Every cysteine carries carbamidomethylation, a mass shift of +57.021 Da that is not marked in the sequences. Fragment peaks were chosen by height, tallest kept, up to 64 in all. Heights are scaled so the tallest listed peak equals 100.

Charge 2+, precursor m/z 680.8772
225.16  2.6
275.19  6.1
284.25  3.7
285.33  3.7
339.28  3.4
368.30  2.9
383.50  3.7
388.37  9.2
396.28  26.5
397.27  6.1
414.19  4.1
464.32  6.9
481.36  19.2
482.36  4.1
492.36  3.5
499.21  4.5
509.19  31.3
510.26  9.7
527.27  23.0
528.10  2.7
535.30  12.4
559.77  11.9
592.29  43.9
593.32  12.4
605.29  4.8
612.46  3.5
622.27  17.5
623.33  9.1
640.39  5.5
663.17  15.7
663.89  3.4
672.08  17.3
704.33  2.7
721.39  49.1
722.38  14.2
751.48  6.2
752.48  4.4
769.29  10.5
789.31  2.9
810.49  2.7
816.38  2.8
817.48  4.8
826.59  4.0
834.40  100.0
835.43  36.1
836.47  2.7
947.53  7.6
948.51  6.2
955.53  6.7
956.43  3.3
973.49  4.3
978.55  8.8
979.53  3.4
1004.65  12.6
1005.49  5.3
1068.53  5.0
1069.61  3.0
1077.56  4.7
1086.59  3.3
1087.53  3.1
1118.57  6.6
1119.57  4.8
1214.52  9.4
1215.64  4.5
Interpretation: ELNGILEGFLQK
ID confidence: very high
PTMs: none
Elemental formula: C62H101N15O19
Calculated mass: 1359.7398 Da
Precursor error: +0.0 ppm
Explained intensity: 78%
Bond coverage: 10 of 11
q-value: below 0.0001
Order not fixed by the main ion series: E1-L2
Explained peaks:
225.16  2.6 "b(2)-H2O"
275.19  6.1 "y(2)"
284.25  3.7 "?"
285.33  3.7 "?"
339.28  3.4 "b(3)-H2O"
368.30  2.9 "?"
383.50  3.7 "?"
388.37  9.2 "y(3)"
396.28  26.5 "b(4)-H2O"
397.27  6.1 "?"
414.19  4.1 "b(4)"
464.32  6.9 "?"
481.36  19.2 "?"
482.36  4.1 "?"
492.36  3.5 "?"
499.21  4.5 "a(5)"
509.19  31.3 "b(5)-H2O"
510.26  9.7 "?"
527.27  23.0 "b(5)"
528.10  2.7 "b(5) iso1"
535.30  12.4 "y(4)"
559.77  11.9 "y(10)++"
592.29  43.9 "y(5)"
593.32  12.4 "y(5) iso1"
605.29  4.8 "?"
612.46  3.5 "?"
622.27  17.5 "b(6)-H2O"
623.33  9.1 "?"
640.39  5.5 "b(6)"
663.17  15.7 "?"
663.89  3.4 "?"
672.08  17.3 "prec-H2O++"
704.33  2.7 "y(6)-NH3"
721.39  49.1 "y(6)"
722.38  14.2 "y(6) iso1"
751.48  6.2 "b(7)-H2O"
752.48  4.4 "?"
769.29  10.5 "b(7)"
789.31  2.9 "?"
810.49  2.7 "?"
816.38  2.8 "y(7)-H2O"
817.48  4.8 "y(7)-NH3"
826.59  4.0 "?"
834.40  100.0 "y(7)"
835.43  36.1 "y(7) iso1"
836.47  2.7 "?"
947.53  7.6 "y(8)"
948.51  6.2 "?"
955.53  6.7 "b(9)-H2O"
956.43  3.3 "?"
973.49  4.3 "b(9)"
978.55  8.8 "?"
979.53  3.4 "?"
1004.65  12.6 "y(9)"
1005.49  5.3 "y(9) iso1"
1068.53  5.0 "b(10)-H2O"
1069.61  3.0 "?"
1077.56  4.7 "?"
1086.59  3.3 "b(10)"
1087.53  3.1 "?"
1118.57  6.6 "y(10)"
1119.57  4.8 "y(10) iso1"
1214.52  9.4 "b(11)"
1215.64  4.5 "b(11) iso1"

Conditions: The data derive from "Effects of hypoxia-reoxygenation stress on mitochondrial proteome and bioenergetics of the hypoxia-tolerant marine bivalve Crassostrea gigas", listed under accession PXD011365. The sample comes from Magallana gigas. The sample: material: gill mitochondria; extract: phosphoprotein-enriched mitochondrial proteins. Peptides were produced with trypsin as the protease. Fragment tolerance: 0.5 m/z.